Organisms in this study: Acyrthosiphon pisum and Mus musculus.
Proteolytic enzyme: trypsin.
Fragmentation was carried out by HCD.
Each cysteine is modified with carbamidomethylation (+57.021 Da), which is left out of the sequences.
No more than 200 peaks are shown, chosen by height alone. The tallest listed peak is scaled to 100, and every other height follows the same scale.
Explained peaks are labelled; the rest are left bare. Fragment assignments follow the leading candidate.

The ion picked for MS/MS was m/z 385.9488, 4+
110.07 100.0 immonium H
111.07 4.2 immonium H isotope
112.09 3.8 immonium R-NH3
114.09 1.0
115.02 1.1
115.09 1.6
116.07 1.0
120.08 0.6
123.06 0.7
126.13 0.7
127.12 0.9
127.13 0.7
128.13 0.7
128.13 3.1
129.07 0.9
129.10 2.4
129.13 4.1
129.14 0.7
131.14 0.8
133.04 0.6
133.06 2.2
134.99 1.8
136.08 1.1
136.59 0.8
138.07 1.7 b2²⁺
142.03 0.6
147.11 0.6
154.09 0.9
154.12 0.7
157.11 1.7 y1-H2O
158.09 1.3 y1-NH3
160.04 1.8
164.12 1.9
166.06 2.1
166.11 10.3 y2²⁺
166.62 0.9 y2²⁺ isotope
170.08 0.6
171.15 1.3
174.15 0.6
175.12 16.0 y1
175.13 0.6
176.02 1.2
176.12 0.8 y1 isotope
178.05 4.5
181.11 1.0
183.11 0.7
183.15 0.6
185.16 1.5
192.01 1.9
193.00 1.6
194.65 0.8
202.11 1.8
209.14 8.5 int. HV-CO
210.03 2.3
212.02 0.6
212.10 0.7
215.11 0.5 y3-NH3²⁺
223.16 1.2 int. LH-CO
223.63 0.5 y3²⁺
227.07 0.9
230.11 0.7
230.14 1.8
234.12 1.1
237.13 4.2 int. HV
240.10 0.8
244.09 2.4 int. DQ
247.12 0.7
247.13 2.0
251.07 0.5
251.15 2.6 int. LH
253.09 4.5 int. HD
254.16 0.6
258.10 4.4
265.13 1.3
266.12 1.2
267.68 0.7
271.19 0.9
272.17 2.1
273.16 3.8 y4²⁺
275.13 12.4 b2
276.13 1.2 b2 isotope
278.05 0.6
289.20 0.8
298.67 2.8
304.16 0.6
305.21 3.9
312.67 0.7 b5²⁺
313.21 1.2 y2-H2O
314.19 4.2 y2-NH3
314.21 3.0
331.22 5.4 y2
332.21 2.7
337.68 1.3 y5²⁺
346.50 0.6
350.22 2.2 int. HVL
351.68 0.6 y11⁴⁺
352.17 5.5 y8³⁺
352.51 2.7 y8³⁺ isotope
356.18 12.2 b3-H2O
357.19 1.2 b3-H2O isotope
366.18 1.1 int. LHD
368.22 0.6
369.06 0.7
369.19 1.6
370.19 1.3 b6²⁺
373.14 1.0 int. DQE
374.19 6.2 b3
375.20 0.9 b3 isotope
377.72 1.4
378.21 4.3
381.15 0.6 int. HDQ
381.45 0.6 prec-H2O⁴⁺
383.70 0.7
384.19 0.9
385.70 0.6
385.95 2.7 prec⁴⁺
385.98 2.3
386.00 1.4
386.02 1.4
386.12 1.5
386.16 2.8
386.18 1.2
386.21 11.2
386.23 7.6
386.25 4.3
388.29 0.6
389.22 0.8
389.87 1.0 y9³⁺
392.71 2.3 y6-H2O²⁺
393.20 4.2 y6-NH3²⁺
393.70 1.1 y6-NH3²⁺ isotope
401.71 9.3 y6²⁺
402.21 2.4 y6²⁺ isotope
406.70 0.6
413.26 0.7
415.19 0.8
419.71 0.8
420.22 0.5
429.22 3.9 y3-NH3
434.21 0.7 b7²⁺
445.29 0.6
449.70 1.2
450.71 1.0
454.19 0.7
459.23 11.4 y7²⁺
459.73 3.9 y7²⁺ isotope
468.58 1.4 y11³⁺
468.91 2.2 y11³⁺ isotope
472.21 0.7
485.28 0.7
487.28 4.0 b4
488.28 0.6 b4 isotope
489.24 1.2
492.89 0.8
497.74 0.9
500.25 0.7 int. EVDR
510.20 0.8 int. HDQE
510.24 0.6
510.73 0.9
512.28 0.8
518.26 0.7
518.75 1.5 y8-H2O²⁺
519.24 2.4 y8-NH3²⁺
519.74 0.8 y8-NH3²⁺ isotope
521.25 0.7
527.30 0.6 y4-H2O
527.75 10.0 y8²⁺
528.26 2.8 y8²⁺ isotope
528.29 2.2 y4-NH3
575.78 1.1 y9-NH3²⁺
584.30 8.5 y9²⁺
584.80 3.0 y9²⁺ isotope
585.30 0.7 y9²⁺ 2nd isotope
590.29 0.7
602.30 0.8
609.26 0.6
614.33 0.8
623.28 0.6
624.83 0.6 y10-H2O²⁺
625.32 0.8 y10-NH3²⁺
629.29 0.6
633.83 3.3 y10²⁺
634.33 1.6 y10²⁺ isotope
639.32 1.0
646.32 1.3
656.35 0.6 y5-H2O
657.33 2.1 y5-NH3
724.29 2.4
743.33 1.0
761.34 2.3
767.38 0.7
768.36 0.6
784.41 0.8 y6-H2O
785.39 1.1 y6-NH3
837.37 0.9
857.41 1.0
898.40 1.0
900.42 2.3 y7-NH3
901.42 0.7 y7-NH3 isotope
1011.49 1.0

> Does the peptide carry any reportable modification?
No, there is none to report.

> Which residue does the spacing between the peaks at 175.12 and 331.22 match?
gap=156.10; residue=arginine (R); residue mass=156.10

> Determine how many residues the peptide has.
Residues: 12.

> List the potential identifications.
HHVLHDQEVDRR (0.99)